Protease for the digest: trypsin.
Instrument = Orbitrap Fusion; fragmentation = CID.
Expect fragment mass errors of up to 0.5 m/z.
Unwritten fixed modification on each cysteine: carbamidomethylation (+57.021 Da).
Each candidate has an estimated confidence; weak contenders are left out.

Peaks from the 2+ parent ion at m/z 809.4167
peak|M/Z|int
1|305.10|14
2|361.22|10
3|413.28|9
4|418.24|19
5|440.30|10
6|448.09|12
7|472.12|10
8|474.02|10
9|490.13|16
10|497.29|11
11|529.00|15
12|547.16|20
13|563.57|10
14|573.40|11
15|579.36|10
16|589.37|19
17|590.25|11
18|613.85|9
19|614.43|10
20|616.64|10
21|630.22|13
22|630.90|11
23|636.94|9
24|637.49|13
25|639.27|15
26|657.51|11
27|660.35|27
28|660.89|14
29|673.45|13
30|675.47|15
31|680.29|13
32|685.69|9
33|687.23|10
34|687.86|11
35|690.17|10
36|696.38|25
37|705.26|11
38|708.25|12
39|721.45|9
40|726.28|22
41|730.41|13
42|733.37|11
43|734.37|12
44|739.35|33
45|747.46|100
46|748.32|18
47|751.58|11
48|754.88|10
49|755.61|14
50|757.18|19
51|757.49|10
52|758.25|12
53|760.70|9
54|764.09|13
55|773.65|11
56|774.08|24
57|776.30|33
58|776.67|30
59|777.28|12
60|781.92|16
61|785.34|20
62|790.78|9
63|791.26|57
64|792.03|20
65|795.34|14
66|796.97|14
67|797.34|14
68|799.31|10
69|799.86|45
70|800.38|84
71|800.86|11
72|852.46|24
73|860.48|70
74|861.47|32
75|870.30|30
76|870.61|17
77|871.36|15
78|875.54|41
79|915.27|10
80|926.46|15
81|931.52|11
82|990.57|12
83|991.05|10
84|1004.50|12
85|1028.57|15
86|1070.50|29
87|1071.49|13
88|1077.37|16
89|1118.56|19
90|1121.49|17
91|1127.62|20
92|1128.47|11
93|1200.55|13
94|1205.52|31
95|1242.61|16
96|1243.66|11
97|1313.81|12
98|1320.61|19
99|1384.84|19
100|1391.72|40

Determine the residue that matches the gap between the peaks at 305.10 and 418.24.
A residue mass of 113.08, that of leucine or isoleucine (L/I), matches the observed gap of 113.14.

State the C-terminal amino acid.
Lysine (K)

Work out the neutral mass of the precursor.
1616.819 Da, from (m/z − 1.00728) × 2.

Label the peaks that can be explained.
y3: 305.10
y4: 418.24
y5: 547.16
y6: 675.47
y7: 776.30
y8: 875.54
y9: 1004.50
y10: 1118.56
y11: 1205.52
y12: 1320.61
y13: 1391.72
b4: 413.28
b6: 614.43
b11: 1200.55
b7-NH3: 726.28
b9-NH3: 926.46
precursor-H2O(2+): 800.38

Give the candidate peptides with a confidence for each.
LLADSNEVTQELASK
Conf.: 99%

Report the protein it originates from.
Proteasome adapter and scaffold protein ECM29 HEAT-repeat domain-containing protein (AB1Y20_009236, A0AB34K551), residues 496 to 510.